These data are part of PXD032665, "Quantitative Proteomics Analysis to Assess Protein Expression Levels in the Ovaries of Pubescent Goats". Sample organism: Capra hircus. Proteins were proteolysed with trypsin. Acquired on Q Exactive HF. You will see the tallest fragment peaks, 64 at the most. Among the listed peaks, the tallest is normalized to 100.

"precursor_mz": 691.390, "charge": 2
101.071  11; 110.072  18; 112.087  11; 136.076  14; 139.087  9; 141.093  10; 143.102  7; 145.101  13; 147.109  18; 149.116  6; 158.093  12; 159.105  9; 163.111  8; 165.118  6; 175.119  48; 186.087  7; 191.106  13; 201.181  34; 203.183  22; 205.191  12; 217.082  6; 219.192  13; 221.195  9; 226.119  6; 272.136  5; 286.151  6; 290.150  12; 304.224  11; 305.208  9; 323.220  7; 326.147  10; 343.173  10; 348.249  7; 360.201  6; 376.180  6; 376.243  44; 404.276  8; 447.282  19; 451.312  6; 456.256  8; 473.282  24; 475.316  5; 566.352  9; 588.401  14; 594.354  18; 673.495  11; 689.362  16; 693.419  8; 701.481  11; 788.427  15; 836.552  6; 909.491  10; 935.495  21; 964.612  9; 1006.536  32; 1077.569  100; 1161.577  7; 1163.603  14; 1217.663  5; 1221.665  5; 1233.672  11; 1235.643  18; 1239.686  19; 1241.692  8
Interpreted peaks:
175.119	y(1)
360.201	y(3)
473.282	y(4)
689.362	y(6)
788.427	y(7)
935.495	y(8)
1006.536	y(9)
376.243	b(1)
447.282	b(2)
594.354	b(3)
693.419	b(4)
909.491	b(6)
158.093	y(1)-NH3
286.151	y(2)-NH3
343.173	y(3)-NH3
456.256	y(4)-NH3
348.249	a(1)
566.352	a(3)
101.071	imm(Q)
112.087	imm(R-NH3)
Call: (+304.21)-AAFVSELGQR (99%)
Mods: an iTRAQ 8-plex tag on the N-terminus; Chemical formula: C54[13C]7H100N17[15N]O18; Bond coverage: 7 of 9; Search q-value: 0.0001; Precursor neutral mass: 1380.765 Da